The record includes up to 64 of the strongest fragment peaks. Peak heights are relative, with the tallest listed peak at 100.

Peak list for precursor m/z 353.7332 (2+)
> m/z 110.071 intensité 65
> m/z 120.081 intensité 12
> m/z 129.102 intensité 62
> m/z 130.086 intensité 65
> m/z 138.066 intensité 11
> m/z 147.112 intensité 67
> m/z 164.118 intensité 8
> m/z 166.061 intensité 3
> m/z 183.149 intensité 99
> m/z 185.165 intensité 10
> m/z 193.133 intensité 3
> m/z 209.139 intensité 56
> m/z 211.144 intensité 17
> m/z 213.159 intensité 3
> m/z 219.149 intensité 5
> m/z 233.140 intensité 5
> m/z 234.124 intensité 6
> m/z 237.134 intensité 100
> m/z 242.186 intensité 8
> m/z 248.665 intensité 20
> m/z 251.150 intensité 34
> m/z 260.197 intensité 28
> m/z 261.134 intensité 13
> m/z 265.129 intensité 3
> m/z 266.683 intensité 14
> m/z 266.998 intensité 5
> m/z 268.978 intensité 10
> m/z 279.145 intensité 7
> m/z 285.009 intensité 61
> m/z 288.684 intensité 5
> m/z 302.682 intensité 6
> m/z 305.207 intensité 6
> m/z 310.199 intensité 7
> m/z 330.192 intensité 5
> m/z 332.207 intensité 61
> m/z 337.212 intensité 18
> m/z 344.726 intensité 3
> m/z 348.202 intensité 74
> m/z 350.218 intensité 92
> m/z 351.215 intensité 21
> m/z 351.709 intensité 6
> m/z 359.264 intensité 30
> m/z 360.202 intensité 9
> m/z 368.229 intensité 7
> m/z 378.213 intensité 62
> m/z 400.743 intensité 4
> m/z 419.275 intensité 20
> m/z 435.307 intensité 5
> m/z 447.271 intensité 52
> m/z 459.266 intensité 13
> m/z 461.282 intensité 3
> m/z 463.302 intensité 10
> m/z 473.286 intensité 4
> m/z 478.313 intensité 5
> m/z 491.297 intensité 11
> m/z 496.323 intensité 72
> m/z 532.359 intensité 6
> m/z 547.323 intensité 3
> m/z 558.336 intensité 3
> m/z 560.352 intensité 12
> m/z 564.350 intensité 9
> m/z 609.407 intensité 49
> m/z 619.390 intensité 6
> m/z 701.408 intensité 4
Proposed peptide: PLHVIK
Confidence: 0.75
Also possible: PIHVLK - 0.20
These differ only by I and L, which have the same mass.
Matched peaks (best match):
> m/z 110.071 intensité 65 (imm(H))
> m/z 120.081 intensité 12 (n/a)
> m/z 129.102 intensité 62 (y1-H2O)
> m/z 130.086 intensité 65 (y1-NH3)
> m/z 138.066 intensité 11 (n/a)
> m/z 147.112 intensité 67 (y1)
> m/z 164.118 intensité 8 (n/a)
> m/z 166.061 intensité 3 (n/a)
> m/z 183.149 intensité 99 (a2)
> m/z 185.165 intensité 10 (int VI-CO)
> m/z 193.133 intensité 3 (b2-H2O)
> m/z 209.139 intensité 56 (int HV-CO)
> m/z 211.144 intensité 17 (b2)
> m/z 213.159 intensité 3 (int VI)
> m/z 219.149 intensité 5 (n/a)
> m/z 233.140 intensité 5 (n/a)
> m/z 234.124 intensité 6 (n/a)
> m/z 237.134 intensité 100 (int HV)
> m/z 242.186 intensité 8 (y2-H2O)
> m/z 248.665 intensité 20 (y4^2)
> m/z 251.150 intensité 34 (int LH)
> m/z 260.197 intensité 28 (y2)
> m/z 261.134 intensité 13 (n/a)
> m/z 265.129 intensité 3 (n/a)
> m/z 266.683 intensité 14 (n/a)
> m/z 266.998 intensité 5 (n/a)
> m/z 268.978 intensité 10 (n/a)
> m/z 279.145 intensité 7 (n/a)
> m/z 285.009 intensité 61 (n/a)
> m/z 288.684 intensité 5 (n/a)
> m/z 302.682 intensité 6 (n/a)
> m/z 305.207 intensité 6 (y5^2)
> m/z 310.199 intensité 7 (n/a)
> m/z 330.192 intensité 5 (b3-H2O)
> m/z 332.207 intensité 61 (n/a)
> m/z 337.212 intensité 18 (n/a)
> m/z 344.726 intensité 3 (p-H2O^2)
> m/z 348.202 intensité 74 (b3)
> m/z 350.218 intensité 92 (int LHV)
> m/z 351.215 intensité 21 (n/a)
> m/z 351.709 intensité 6 (n/a)
> m/z 359.264 intensité 30 (y3)
> m/z 360.202 intensité 9 (n/a)
> m/z 368.229 intensité 7 (n/a)
> m/z 378.213 intensité 62 (n/a)
> m/z 400.743 intensité 4 (n/a)
> m/z 419.275 intensité 20 (a4)
> m/z 435.307 intensité 5 (n/a)
> m/z 447.271 intensité 52 (b4)
> m/z 459.266 intensité 13 (n/a)
> m/z 461.282 intensité 3 (n/a)
> m/z 463.302 intensité 10 (int LHVI)
> m/z 473.286 intensité 4 (n/a)
> m/z 478.313 intensité 5 (y4-H2O)
> m/z 491.297 intensité 11 (n/a)
> m/z 496.323 intensité 72 (y4)
> m/z 532.359 intensité 6 (a5)
> m/z 547.323 intensité 3 (n/a)
> m/z 558.336 intensité 3 (n/a)
> m/z 560.352 intensité 12 (b5)
> m/z 564.350 intensité 9 (n/a)
> m/z 609.407 intensité 49 (y5)
> m/z 619.390 intensité 6 (n/a)
> m/z 701.408 intensité 4 (n/a)

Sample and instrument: The origin of the sample is Homo sapiens. Digestion was done with trypsin. Ions fragmented via HCD.